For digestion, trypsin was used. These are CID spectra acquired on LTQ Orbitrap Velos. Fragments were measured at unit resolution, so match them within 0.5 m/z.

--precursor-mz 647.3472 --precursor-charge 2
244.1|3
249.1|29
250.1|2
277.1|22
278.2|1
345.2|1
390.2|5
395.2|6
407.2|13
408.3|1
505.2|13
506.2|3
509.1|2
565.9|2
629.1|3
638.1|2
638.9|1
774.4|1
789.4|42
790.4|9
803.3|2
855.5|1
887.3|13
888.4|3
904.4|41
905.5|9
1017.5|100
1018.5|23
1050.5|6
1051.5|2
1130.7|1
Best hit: YIIDPWVYPK - 99%
Modified residues: none; Elemental formula: C66H92N12O15; Share of listed intensity explained: 93%; Cleavages seen: 6 of 9; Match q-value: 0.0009; Protein: Protein LEG1 homolog (LOC100511607, A0A8D0SU00); Neutral mass: 1292.680 Da; Stretches of unproven order: Y1-I2, P5-W6, P9-K10
Assignments:
244.1|3 "y_2"
249.1|29 "a_2"
250.1|2 "?"
277.1|22 "b_2"
278.2|1 "?"
345.2|1 "?"
390.2|5 "?"
395.2|6 "y_6^2+"
407.2|13 "y_3"
408.3|1 "y_3 isotope"
505.2|13 "b_4"
506.2|3 "y_4"
509.1|2 "y_8^2+"
565.9|2 "?"
629.1|3 "?"
638.1|2 "?"
638.9|1 "?"
774.4|1 "?"
789.4|42 "y_6"
790.4|9 "y_6 isotope"
803.3|2 "?"
855.5|1 "?"
887.3|13 "b_7 or y_7-NH3"
888.4|3 "?"
904.4|41 "y_7"
905.5|9 "y_7 isotope"
1017.5|100 "y_8"
1018.5|23 "y_8 isotope"
1050.5|6 "b_8"
1051.5|2 "b_8 isotope"
1130.7|1 "?"